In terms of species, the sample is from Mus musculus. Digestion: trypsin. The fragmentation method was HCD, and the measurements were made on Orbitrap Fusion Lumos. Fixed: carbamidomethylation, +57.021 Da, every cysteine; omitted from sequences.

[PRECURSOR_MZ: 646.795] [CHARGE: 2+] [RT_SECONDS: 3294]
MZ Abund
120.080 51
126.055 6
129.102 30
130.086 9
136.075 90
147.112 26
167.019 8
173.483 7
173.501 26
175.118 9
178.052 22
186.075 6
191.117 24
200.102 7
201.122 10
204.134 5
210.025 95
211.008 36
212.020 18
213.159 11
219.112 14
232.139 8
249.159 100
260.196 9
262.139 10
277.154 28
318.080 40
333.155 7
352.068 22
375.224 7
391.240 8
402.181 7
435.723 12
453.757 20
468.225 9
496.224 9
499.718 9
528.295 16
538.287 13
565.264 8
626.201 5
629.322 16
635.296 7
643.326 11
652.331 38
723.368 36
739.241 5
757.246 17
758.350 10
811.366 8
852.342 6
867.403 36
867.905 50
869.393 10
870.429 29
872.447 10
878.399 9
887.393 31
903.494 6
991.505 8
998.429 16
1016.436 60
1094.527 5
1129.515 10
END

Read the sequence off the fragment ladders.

The neutral mass is 1291.575 Da for the 2+ precursor at m/z 646.795.

y series, read from the C-terminus, starting from water plus a proton (19.018):
y1 147.112: +128.094 = K
y2 260.196: +113.084 = L/I
y3 391.240: +131.044 = M
y4 528.295: +137.055 = H
y5 643.326: +115.031 = D
y6 758.350: +115.024 = D
y7 887.393: +129.043 = E
y8 1016.436: +129.043 = E
y9 1129.515: +113.079 = L/I
What remains between the final y ion and the whole peptide (MH+)? 163.07 = Y

Answer: the peptide is YLEEDDHMIK, with calculated mass 1291.575 Da. Telling L from I takes more than these masses.

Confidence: 0.99
Peak labels: 129.102 is y1-H2O, 130.086 is y1-NH3, 136.075 is Imm-Y, 147.112 is y1, 249.159 is a2, 260.196 is y2, 277.154 is b2, 391.240 is y3, 499.718 is y8-H2O++, 528.295 is y4, 565.264 is y9++, 643.326 is y5, 758.350 is y6, 869.393 is y7-H2O, 887.393 is y7, 998.429 is y8-H2O, 1016.436 is y8, 1129.515 is y9